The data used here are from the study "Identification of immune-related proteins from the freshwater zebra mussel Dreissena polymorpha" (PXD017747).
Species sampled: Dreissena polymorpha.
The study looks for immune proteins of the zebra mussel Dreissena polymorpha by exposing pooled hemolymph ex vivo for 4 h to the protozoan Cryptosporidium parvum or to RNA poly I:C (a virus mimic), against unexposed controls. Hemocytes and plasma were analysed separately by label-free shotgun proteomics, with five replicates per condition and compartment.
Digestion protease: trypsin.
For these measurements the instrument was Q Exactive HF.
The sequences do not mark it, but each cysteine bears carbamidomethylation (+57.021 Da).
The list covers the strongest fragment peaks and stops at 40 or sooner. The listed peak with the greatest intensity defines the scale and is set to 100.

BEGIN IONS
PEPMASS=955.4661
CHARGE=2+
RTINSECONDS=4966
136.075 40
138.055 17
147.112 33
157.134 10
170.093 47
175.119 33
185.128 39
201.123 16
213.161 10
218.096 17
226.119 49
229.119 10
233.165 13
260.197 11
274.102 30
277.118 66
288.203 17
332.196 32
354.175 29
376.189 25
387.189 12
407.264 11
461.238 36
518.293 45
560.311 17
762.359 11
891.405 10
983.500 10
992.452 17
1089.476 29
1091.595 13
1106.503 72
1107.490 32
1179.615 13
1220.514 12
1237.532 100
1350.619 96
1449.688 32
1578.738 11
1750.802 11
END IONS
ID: ALFEVLMNTEEDSE(+14.02)IR (85%)
Modifications: methylation on E14
Formula: C82H132N20O30S
Calculated monoisotopic mass: 1908.9139 Da
Organism: Dreissena polymorpha
Precursor neutral mass: 1908.918 Da
Order not shown by the fragments: A1-L2, E11-D12, S13-E14
What each peak is:
175.119: y1+
288.203: y2+
518.293: y4+
762.359: y6+
891.405: y7+
992.452: y8+
1106.503: y9+
1237.532: y10+
1350.619: y11+
1449.688: y12+
1578.738: y13+
185.128: b2+
332.196: b3+
461.238: b4+
560.311: b5+
1089.476: y9-NH3+
1220.514: y10-NH3+
157.134: a2+
201.123: internal EV-CO
213.161: internal VL
229.119: internal EV
277.118: internal FE
376.189: internal FEV